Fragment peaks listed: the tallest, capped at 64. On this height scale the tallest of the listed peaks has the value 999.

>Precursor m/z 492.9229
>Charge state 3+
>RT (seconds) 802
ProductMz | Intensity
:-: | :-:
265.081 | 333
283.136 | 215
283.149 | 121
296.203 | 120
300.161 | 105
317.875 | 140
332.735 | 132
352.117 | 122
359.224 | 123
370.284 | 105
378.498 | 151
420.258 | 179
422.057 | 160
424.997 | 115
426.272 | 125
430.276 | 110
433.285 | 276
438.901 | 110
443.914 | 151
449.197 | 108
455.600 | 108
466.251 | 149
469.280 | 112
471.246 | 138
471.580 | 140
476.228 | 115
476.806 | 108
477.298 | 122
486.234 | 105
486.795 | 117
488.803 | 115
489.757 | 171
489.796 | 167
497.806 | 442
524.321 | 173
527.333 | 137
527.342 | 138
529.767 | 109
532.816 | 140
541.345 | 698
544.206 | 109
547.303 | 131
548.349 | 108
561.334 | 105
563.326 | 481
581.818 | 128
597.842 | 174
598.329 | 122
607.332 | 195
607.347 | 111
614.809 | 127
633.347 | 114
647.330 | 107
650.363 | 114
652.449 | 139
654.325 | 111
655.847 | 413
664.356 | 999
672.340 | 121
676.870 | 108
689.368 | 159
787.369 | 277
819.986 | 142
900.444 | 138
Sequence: NGKKIPKVEMSDM 99%
Formula: C62H109N17O20S2
Mass error: -0.5 ppm
Matched intensity: 38%
Cleavages seen: 5 of 12
From protein: Beta-2-microglobulin (B2m, P01887)
Position in protein: 62-74
Species: Mus musculus
Measured neutral mass: 1475.747 Da
Order not fixed by the main ion series: N1-I5, P6-V8, S11-D12
Assigned peaks:
- y3, 352.12
- b5, 541.35
- b8++, 433.29
- b9++, 497.81
- b10++, 563.33
- b12++, 664.36
- b5-NH3, 524.32
- b9-H2O++, 488.80
- b11-H2O++, 597.84
- b11-NH3++, 598.33
- b12-NH3++, 655.85
- internal KKI, 370.28
- internal PKVEMS, 672.34

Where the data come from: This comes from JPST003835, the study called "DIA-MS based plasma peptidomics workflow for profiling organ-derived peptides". Sample origin: Mus musculus. The sample: material: kidney; extract: endogenous peptide extract. A protease was not used on the sample before the peptides were measured. MS used: timsTOF HT.